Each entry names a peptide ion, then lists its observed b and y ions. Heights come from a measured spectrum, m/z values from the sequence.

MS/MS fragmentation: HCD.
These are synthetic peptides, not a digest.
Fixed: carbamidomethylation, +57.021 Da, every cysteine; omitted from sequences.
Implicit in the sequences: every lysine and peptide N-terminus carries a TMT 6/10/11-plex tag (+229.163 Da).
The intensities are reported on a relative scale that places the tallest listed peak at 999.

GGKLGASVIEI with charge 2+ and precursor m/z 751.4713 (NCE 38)
132.102	10	y1+
261.145	10	y2+
287.192	10	b1+
436.292	50	b5++
471.810	170	b6++
515.326	899	b7++
564.861	999	b8++
621.403	529	b9++
685.924	450	b10++
701.471	30	b3+
814.555	20	b4+
871.577	20	b5+
942.614	30	b6+
1029.646	70	b7+
1128.714	50	b8+
1215.751	20	y10+
1241.798	20	b9+

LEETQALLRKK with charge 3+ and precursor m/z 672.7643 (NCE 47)
343.254	819	b1+
367.270	50	y2++
376.276	999	y1+
472.297	689	b2+
558.405	50	y5++
593.924	40	y6++
601.339	440	b3+
657.953	40	y7++
702.387	230	b4+
708.477	100	y8++
733.534	150	y2+
772.998	50	y9++
830.446	290	b5+
837.519	90	y10++
889.635	40	y3+
901.483	280	b6+
1115.803	40	y5+
1127.651	70	b8+
1283.752	60	b9+
1415.946	40	y8+

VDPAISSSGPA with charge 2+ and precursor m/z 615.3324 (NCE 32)
187.108	999	y2+
244.129	250	y3+
329.239	100	b1+
331.161	60	y4+
418.193	30	y5+
444.266	260	b2+
541.318	70	b3+
612.355	380	b4+
725.440	290	b5+
812.472	160	b6+
899.504	90	b7+
986.536	110	b8+
1043.557	250	b9+

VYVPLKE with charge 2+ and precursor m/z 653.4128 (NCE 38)
329.239	440	b1+
358.231	10	y4++
492.302	599	b2+
505.318	150	y2+
579.886	130	b6++
591.370	629	b3+
618.402	50	y3+
688.423	20	b4+
715.455	999	y4+
801.507	40	b5+
814.524	140	y5+
977.587	200	y6+

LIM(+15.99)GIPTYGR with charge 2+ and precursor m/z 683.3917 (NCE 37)
175.119	899	y1+
232.140	90	y2+
343.254	999	b1+
395.204	120	y3+
456.338	440	b2+
496.251	20	y4+
593.304	390	y5+
603.374	70	b3+
660.395	230	b4+
706.388	60	y6+
763.410	320	y7+
773.479	200	b5+
910.445	70	y8+
971.580	40	b7+
1023.529	70	y9+

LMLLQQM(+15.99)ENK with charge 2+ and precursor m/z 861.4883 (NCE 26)
343.254	749	b1+
376.276	250	y1+
474.295	749	b2+
490.319	500	y2+
587.379	999	b3+
700.463	749	b4+
766.397	250	y4+
828.521	500	b5+
894.455	500	y5+
956.580	250	b6+
1022.514	500	y6+
1135.598	500	y7+
1379.722	250	y9+

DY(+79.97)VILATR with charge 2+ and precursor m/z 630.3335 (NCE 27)
175.119	929	y1+
276.167	330	y2+
345.197	190	b1+
347.204	999	y3+
460.288	240	y4+
573.372	180	y5+
588.227	150	b2+
672.440	100	y6+
687.295	230	b3+
800.379	669	b4+
913.463	879	b5+
915.470	270	y7+
984.500	390	b6+

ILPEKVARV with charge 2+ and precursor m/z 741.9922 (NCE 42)
274.187	50	y2+
343.254	999	b1+
345.224	60	y3+
401.279	30	y5++
444.293	40	y4+
456.338	450	b2+
514.327	60	y7++
520.349	60	b5++
553.391	10	b3+
569.884	50	b6++
570.869	50	y8++
605.402	50	b7++
682.434	60	b4+
801.551	110	y5+
930.593	20	y6+
1027.646	310	y7+
1039.692	10	b5+
1138.760	10	b6+
1140.730	200	y8+

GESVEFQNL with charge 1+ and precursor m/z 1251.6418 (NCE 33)
246.145	10	y2+
287.192	70	b1+
374.203	10	y3+
416.234	290	b2+
503.266	460	b3+
521.272	10	y4+
602.335	450	b4+
731.377	999	b5+
878.446	410	b6+
1006.504	340	b7+
1120.547	180	b8+

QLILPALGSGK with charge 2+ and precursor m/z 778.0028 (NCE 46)
358.229	999	b1+
376.276	90	y1+
433.297	90	y2+
471.313	839	b2+
520.329	90	y3+
577.351	170	y4+
584.397	380	b3+
690.435	100	y5+
697.481	100	b4+
761.472	60	y6+
858.525	220	y7+
865.571	10	b6+
971.609	40	y8+